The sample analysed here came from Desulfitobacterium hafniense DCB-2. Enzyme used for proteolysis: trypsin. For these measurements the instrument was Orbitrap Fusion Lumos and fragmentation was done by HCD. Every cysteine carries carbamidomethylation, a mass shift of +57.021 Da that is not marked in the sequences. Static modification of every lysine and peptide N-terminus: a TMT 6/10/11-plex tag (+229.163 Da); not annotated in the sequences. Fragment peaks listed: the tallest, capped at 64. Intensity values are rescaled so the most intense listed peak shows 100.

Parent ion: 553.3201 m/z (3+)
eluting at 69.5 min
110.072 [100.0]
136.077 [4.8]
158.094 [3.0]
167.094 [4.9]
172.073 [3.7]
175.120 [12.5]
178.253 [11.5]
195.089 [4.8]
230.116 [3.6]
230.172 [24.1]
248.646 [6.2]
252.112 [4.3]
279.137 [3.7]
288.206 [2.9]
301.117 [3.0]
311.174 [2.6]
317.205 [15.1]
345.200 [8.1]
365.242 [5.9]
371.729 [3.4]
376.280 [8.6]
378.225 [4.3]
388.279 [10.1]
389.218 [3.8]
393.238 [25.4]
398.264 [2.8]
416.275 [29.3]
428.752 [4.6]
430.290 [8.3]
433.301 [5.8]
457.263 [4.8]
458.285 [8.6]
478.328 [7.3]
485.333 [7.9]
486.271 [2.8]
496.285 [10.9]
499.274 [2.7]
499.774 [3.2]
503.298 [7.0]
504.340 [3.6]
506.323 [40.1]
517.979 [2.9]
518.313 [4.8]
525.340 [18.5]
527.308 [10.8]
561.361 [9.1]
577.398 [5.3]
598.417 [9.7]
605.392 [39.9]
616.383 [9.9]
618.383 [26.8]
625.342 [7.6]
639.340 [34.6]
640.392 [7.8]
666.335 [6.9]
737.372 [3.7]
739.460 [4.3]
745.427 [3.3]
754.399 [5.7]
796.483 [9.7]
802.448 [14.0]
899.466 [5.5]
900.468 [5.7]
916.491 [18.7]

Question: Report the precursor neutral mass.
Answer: 1656.938 Da = 3 × (m/z − 1.00728).

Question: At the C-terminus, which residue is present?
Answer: The residue is arginine (R).

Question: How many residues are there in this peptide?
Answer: A total of 12 residues.

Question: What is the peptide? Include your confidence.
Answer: YIVHNGEINTIR
Conf.: 0.99
Also possible: none found

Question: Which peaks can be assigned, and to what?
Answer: 110.072 = immonium H | 136.077 = immonium Y | 158.094 = y1-17 | 172.073 = internal NG | 175.120 = y1 | 230.172 = intact tag | 252.112 = internal HN | 288.206 = y2 | 301.117 = internal NGE | 365.242 = a1 | 371.729 = b4^2 | 393.238 = b1 | 428.752 = b5^2 | 457.263 = b6^2 | 478.328 = a2 | 486.271 = y4-17 | 503.298 = y4 | 506.323 = b2 | 577.398 = a3 | 605.392 = b3 | 616.383 = y5 | 745.427 = y6 | 802.448 = y7 | 899.466 = y8-17 | 900.468 = y8-17 iso1 | 916.491 = y8

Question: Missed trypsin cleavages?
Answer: None present.

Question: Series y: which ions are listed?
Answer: y1, y2, y4, y5, y6, y7 and y8.

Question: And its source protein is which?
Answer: Glutamate synthase (Ferredoxin) (Dhaf_0946, B8FYC2), residues 252 to 263.

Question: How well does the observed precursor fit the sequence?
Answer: A theoretical m/z of 553.3123 puts the error at +14.1 ppm.